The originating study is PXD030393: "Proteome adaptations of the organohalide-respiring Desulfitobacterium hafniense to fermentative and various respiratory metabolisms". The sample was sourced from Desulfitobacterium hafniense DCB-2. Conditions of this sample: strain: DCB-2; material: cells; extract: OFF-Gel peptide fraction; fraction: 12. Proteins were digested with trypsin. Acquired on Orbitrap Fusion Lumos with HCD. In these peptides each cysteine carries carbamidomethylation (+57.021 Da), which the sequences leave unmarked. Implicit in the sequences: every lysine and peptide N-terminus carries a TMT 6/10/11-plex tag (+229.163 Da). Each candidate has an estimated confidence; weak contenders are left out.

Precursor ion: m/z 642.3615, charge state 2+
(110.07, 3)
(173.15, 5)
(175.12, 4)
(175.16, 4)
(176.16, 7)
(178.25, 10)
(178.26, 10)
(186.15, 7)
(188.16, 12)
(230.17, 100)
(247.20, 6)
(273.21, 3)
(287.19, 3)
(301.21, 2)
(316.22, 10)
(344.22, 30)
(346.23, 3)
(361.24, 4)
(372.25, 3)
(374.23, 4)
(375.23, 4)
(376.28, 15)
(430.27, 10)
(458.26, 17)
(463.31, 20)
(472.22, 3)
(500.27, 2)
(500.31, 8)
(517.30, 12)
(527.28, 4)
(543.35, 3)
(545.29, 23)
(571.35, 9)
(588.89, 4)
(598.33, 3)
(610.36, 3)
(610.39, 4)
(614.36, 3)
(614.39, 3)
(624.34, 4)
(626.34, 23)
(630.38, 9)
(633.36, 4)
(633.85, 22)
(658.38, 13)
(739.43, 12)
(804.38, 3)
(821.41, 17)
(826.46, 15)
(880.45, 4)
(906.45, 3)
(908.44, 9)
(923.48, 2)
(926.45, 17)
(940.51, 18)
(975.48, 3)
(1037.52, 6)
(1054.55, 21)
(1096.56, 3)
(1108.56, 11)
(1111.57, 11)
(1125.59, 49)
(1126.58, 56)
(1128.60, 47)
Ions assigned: 376.28 is y(1), 463.31 is y(2), 626.34 is y(3), 739.43 is y(4), 826.46 is y(5), 940.51 is y(6), 344.22 is b(1), 458.26 is b(2), 545.29 is b(3), 658.38 is b(4), 821.41 is b(5), 908.44 is b(6), 923.48 is y(6)-17, 527.28 is b(3)-18, 804.38 is b(5)-17, 316.22 is a(1), 430.27 is a(2), 517.30 is a(3), 630.38 is a(4), 880.45 is a(6), 633.36 is precursor-18^2, 633.85 is precursor-17^2, 230.17 is intact tag
Candidate sequences:
1. NNSIM[+31.9898]SK [90%]
Modified residues: dioxidation on M5
Formula: C47[13C]8H96N12[15N]2O18S
Theoretical neutral mass: 1282.6957 Da
Precursor error: +9.9 ppm
Explained intensity: 51%
Bond coverage: 6 of 6
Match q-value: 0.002
Species: Desulfitobacterium hafniense
Neutral mass: 1282.708 Da